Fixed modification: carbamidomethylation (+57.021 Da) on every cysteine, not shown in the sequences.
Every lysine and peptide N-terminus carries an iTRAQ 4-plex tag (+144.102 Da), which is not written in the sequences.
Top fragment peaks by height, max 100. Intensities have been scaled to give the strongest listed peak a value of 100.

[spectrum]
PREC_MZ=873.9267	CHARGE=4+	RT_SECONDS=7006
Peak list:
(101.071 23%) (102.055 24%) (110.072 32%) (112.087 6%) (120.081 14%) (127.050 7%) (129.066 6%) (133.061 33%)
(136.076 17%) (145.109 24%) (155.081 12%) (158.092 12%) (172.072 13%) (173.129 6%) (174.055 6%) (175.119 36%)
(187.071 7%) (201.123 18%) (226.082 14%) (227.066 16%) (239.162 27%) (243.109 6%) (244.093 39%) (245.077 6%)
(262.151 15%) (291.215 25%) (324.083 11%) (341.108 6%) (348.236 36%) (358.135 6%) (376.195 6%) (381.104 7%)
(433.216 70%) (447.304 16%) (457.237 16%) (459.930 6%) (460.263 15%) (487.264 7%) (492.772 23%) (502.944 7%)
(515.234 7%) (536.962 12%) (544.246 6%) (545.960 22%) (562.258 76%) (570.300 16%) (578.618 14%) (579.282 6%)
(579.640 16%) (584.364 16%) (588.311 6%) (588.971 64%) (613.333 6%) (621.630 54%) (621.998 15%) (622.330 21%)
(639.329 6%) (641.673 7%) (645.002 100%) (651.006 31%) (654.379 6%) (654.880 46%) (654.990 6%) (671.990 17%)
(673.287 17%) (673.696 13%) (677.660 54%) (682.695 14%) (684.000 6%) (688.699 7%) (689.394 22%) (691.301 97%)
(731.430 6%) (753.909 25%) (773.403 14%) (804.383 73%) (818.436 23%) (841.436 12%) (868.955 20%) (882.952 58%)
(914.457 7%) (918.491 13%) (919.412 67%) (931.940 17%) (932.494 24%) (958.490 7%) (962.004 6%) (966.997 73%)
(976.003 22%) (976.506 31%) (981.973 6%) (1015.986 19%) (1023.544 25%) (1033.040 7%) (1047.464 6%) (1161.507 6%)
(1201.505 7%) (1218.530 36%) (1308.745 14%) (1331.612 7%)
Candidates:
1. SGYTLVRKDS(+79.97)EEEVSLLGNQDIEEGNSR: 80%
2. SGYT(+79.97)LVRKDSEEEVSLLGNQDIEEGNSR: 10%
3. S(+79.97)GYTLVRKDSEEEVSLLGNQDIEEGNSR: 5%
From protein: V-type proton ATPase 116 kDa subunit a 2 (Atp6v0a2, P15920)
Location: 686-713
Neutral mass: 3491.678 Da
Ions assigned (first sequence):
691.301	y6
562.258	y5
804.383	y7
433.216	y4
919.412	y8
882.952	b13-H3PO4++
621.630	b13+++
654.880	b9++
244.093	internal QD
175.119	y1
1218.530	y11
976.506	b15-H3PO4++ 13C
753.909	b11-H3PO4++
145.109	whole tag
932.494	b14-H3PO4++
102.055	Imm-E
818.436	b12-H3PO4++
101.071	Imm-Q
689.394	b10-H3PO4++
976.003	b15-H3PO4++
1015.986	b15-H2O++
201.123	internal SL
673.287	y6-H2O
136.076	Imm-Y
931.940	b13++
262.151	y2
578.618	b12+++
1308.745	b9
172.072	internal GN
158.092	y1-NH3
1331.612	y12
1201.505	y11-NH3
515.234	y9-H2O++
187.071	internal EG
112.087	Imm-R-NH3
243.109	internal NQ
173.129	internal SL-CO
358.135	internal NQD
544.246	y5-H2O
1161.507	y10
1047.464	y9
376.195	y3

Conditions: The sample material stems from Mus musculus. Recorded for this sample: material: primary astrocytes; extract: singly phosphorylated peptides; fraction: 2. Peptides were generated by digestion with trypsin. MS/MS acquired on Q Exactive.